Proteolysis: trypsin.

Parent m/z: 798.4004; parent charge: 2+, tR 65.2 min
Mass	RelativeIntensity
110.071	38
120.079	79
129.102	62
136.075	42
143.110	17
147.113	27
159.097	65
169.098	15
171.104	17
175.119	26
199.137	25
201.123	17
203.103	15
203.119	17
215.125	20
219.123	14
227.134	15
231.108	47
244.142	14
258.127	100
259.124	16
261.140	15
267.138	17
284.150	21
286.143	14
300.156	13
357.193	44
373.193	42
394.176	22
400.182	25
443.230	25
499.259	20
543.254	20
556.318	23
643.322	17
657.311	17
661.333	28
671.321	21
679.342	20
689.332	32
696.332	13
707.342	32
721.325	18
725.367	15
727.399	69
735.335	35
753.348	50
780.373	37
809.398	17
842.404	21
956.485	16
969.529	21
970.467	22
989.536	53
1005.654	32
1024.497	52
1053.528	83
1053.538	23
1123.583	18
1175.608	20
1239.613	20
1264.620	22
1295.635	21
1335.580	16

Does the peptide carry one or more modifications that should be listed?
Yes, it has oxidation on M9.

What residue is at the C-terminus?
Residue: lysine (K).

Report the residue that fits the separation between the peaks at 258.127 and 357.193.
The observed gap, 99.066, agrees with the residue mass of valine (V), 99.068.

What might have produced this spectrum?
WAVWPFETM[Oxidation]VVSK, secure

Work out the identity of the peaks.
147.11: y1+ | 809.40: y7+ | 956.49: y8+ | 1053.53: y9+ | 1239.61: y10+ | 258.13: b2+ | 357.19: b3+ | 129.10: y1-H2O+ | 989.54: y9-CH4SO+ | 1175.61: y10-CH4SO+ | 661.33: y11-NH3++ | 721.33: internal-PFETM[Oxidation]V | 120.08: immonium F

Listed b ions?
b2 and b3.